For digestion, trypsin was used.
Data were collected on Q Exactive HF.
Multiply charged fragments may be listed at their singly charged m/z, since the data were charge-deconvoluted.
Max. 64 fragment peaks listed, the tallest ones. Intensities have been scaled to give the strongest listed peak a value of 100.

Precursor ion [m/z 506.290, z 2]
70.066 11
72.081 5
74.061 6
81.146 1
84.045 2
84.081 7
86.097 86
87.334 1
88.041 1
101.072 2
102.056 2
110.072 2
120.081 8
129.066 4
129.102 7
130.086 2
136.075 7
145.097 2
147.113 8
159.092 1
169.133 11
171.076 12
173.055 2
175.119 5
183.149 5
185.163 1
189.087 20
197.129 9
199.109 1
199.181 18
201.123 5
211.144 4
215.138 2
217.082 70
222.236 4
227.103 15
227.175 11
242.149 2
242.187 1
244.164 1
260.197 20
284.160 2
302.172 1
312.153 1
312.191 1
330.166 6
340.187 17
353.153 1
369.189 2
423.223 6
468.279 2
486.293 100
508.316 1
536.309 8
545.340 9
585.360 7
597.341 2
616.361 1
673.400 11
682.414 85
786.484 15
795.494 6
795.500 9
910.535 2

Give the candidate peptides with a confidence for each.
TDLPVPEIK
ID confidence: 99%

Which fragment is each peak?
| m/z | ion |
|---|---|
| 486.293 | y4 |
| 86.097 | L/I immonium |
| 682.414 | y6 |
| 217.082 | b2 |
| 189.087 | a2 |
| 260.197 | y2 |
| 340.187 | internal PEI |
| 227.103 | internal PE |
| 70.066 | P immonium |
| 169.133 | internal PV-CO |
| 795.500 | y7 |
| 197.129 | internal PV |
| 536.309 | internal PVPEI |
| 147.113 | y1 |
| 129.102 | y1-H2O |
| 585.360 | y5 |
| 84.081 | K-NH3 immonium |
| 74.061 | a1 |
| 423.223 | internal PVPE |
| 330.166 | b3 |
| 183.149 | internal LP-CO |
| 72.081 | V immonium |
| 211.144 | internal LP |
| 130.086 | y1-NH3 |
| 102.056 | E immonium |
| 468.279 | y4-H2O |
| 84.045 | E-H2O immonium |
| 312.153 | b3-H2O |
| 302.172 | a3 |
| 199.109 | internal PE-CO |
| 88.041 | D immonium |
| 242.187 | y2-H2O |

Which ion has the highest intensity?
m/z: 486.293 | Ion: y4 | Description: the last 4 residues (PEIK), charge 1+